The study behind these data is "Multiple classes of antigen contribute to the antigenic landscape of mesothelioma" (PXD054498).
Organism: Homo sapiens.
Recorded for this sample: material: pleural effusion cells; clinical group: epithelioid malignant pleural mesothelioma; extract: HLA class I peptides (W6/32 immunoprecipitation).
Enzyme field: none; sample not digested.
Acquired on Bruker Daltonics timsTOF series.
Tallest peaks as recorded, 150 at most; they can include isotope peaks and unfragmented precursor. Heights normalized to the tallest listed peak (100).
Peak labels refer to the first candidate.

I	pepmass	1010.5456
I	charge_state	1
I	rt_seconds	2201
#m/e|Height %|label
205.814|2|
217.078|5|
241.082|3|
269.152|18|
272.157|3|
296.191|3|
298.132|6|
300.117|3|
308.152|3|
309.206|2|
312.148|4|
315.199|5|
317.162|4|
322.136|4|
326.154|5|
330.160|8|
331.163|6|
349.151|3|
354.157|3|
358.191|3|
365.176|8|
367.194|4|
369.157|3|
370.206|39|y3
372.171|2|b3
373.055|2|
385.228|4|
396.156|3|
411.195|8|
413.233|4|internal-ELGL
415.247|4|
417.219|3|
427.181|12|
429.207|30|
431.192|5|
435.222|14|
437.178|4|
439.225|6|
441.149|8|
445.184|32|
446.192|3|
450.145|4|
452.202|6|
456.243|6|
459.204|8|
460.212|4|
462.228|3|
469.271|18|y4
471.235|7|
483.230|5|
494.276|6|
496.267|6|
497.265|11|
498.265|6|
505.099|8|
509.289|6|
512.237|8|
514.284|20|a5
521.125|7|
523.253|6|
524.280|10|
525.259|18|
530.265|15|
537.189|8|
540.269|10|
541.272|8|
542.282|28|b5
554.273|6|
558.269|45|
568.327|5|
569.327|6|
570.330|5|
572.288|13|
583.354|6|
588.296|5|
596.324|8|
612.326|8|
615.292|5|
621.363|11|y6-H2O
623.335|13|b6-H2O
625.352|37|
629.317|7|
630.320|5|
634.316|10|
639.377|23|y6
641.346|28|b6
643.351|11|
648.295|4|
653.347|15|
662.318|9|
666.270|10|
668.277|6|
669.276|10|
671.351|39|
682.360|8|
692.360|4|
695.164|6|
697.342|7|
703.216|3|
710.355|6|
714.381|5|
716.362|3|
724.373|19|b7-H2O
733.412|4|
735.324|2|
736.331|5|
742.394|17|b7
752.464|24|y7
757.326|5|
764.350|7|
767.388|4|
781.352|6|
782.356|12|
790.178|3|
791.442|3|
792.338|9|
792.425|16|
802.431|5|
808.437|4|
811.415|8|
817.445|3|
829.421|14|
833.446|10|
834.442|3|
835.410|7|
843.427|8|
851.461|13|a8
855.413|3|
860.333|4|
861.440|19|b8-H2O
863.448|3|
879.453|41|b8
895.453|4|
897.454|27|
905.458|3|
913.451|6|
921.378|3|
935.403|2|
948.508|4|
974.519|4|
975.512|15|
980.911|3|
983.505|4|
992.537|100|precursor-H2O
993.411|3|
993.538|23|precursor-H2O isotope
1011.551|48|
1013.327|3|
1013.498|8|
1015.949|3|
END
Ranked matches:
1. EELGLVTHL	99%
Mods: none
Formula: C45H75N11O15
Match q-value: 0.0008
Protein: Nuclear factor NF-kappa-B p100 subunit (NFKB2, Q00653)
Position in protein: 645-653
Protein's organism: Homo sapiens